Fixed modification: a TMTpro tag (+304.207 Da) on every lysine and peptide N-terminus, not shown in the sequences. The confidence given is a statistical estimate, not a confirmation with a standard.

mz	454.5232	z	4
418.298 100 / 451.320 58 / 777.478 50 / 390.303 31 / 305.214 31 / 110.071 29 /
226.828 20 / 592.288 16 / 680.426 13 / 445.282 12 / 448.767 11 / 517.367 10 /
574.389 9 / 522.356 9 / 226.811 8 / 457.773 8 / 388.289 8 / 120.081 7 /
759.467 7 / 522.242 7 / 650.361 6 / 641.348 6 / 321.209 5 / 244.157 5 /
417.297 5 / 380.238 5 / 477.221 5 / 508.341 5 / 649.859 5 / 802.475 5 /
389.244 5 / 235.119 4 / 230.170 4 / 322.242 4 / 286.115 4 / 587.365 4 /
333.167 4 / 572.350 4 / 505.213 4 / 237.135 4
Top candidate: IVGNNVHPGTAK
ID confidence: 99%
Modifications: only the fixed ones; Mass error: -1.2 ppm; Share of listed intensity explained: 76%; Order taken from the database: G9-T10
Ions assigned: 418.298: b1+, 451.320: y1+, 777.478: y5+, 390.303: a1+, 305.214: intact tag, 110.071: immonium H, 680.426: y4+, 448.767: y6-H2O++, 517.367: b2+, 574.389: b3+, 522.356: y2+, 457.773: y6++, 759.467: y5-H2O+, 650.361: y10++ iso1, 641.348: y10-NH3++, 380.238: y5-H2O++, 649.859: y10++, 802.475: b5+, 389.244: y5++, 235.119: int. HP, 286.115: int. GNN, 237.135: int. VH

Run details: Proteins were proteolysed with trypsin. The experiment used Orbitrap Fusion Lumos as its mass spectrometer.